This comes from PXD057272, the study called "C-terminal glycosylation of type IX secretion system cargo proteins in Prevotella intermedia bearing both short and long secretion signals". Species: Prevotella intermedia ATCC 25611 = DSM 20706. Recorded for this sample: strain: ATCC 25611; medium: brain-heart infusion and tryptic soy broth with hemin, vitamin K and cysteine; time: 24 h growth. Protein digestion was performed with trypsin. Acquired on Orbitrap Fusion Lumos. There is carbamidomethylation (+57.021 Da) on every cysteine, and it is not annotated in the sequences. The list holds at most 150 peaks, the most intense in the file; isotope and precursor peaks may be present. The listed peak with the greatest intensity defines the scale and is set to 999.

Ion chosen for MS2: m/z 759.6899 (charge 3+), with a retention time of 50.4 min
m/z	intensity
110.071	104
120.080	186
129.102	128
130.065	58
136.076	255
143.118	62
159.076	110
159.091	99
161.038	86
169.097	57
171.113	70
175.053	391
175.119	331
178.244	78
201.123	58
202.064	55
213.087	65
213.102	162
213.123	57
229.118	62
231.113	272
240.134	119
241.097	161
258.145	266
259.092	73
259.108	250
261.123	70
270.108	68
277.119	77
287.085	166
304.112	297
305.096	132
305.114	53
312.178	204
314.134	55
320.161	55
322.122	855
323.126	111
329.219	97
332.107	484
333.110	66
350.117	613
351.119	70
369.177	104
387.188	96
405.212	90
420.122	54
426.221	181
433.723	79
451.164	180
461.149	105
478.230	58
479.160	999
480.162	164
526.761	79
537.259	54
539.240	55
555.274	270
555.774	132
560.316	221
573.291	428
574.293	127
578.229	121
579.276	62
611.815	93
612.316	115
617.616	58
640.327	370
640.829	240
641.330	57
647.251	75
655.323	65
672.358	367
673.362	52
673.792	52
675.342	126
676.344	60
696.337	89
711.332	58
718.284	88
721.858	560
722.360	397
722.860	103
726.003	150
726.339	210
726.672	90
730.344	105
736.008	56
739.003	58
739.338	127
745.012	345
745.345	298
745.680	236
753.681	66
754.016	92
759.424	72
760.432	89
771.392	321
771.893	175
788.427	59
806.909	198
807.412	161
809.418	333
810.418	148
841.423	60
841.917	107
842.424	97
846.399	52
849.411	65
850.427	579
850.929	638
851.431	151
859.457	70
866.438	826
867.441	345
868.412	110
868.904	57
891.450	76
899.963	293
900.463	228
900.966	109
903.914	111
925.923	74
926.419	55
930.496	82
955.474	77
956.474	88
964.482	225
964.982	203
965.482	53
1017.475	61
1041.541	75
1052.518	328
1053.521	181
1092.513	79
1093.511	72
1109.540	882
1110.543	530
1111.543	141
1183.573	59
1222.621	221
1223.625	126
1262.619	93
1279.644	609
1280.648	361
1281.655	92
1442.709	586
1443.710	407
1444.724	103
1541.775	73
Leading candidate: (+42.01)-CFEVSAVYGLGWGHVFNHR
Assignment confidence: moderate
Alternatives: none
Neutral mass: 2276.048 Da
Annotation: 110.07 Imm-H, 120.08 Imm-F, 136.08 Imm-Y, 143.12 internal AV-CO, 159.08 internal SA, 159.09 Imm-W, 171.11 internal AV, 175.05 a1, 175.12 y1, 201.12 internal EV-CO, 229.12 internal EV, 240.13 internal VSA-H2O, 258.15 internal VSA, 259.11 internal FE-H2O, 277.12 internal FE, 312.18 y2, 320.16 internal VYG, 322.12 a2, 323.13 a2 iso1, 332.11 b2-H2O, 333.11 b2-H2O iso1, 350.12 b2, 351.12 b2 iso1, 387.19 internal EVSA, 405.21 y6^2, 426.22 y3, 433.72 y7^2, 451.16 a3, 461.15 b3-H2O, 479.16 b3, 480.16 b3 iso1, 526.76 y8^2, 555.27 y9^2, 555.77 y9^2 iso1, 573.29 y4, 574.29 y4 iso1, 578.23 b4, 611.82 y10^2, 612.32 y10^2 iso1, 640.33 y11^2, 640.83 y11^2 iso1, 641.33 y11^2 iso2, 647.25 b5-H2O, 672.36 y5, 673.36 y5 iso1, 718.28 b6-H2O, 721.86 y12^2, 722.36 y12^2 iso1, 722.86 y12^2 iso2, 771.39 y13^2, 771.89 y13^2 iso1, 806.91 y14^2, 807.41 y14^2 iso1, 809.42 y6, 810.42 y6 iso1, 841.42 y15-H2O^2, 841.92 y15-NH3^2, 842.42 y15-NH3^2 iso1, 849.41 y7-NH3, 850.43 y15^2, 850.93 y15^2 iso1, 851.43 y15^2 iso2, 866.44 y7, 867.44 y7 iso1, 891.45 y16-NH3^2, 899.96 y16^2, 900.46 y16^2 iso1, 900.97 y16^2 iso2, 955.47 y17-H2O^2, 964.48 y17^2, 964.98 y17^2 iso1, 965.48 y17^2 iso2, 1052.52 y8, 1053.52 y8 iso1, 1092.51 y9-NH3, 1093.51 y9-NH3 iso1, 1109.54 y9, 1110.54 y9 iso1, 1111.54 y9 iso2, 1222.62 y10, 1223.63 y10 iso1, 1262.62 y11-NH3, 1279.64 y11, 1280.65 y11 iso1, 1281.66 y11 iso2, 1442.71 y12, 1443.71 y12 iso1, 1444.72 y12 iso2, 1541.78 y13